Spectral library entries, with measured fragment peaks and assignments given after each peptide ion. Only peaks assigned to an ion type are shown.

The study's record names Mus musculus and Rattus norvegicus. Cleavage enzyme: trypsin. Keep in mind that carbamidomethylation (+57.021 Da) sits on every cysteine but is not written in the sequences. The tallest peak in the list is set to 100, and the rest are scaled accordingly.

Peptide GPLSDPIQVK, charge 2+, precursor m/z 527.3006
> 101.0710 2.7 <Q immonium>
> 127.0866 79.6 <a2>
> 129.1023 7.3 <y1-H2O>
> 130.0863 4.9 <y1-NH3>
> 147.1127 9.5 <y1>
> 155.0814 100.0 <b2>
> 173.1281 2.0 <LS-CO internal>
> 183.1490 14.1 <PL-CO internal>
> 201.1232 2.2 <LS internal>
> 211.1442 9.4 <PL internal>
> 228.1336 3.4 <QV internal>
> 228.1708 2.7 <y2-H2O>
> 240.1706 9.8 <a3>
> 242.1495 2.3 <IQ internal>
> 246.1816 7.3 <y2>
> 250.1549 4.8 <b3-H2O>
> 268.1653 12.5 <b3>
> 298.1757 2.5 <PLS internal>
> 300.1196 3.9 <SDP internal>
> 337.1869 4.5 <b4-H2O>
> 339.2024 32.5 <PIQ internal>
> 355.1980 4.7 <b4>
> 356.2304 9.6 <y3-H2O>
> 357.2123 9.7 <y3-NH3>
> 374.2400 14.1 <y3>
> 413.2033 7.8 <PLSD internal>
> 438.2727 10.7 <PIQV internal>
> 452.2137 3.6 <b5-H2O>
> 470.2205 4.6 <b5>
> 487.3263 3.9 <y4>
> 489.7833 2.2 <y9-H2O++>
> 498.7895 3.7 <y9++>
> 567.3525 2.2 <y5-NH3>
> 584.3760 91.8 <y5>
> 699.4030 12.1 <y6>
> 786.4349 47.4 <y7>
> 899.5179 24.0 <y8>
Confidence: 99%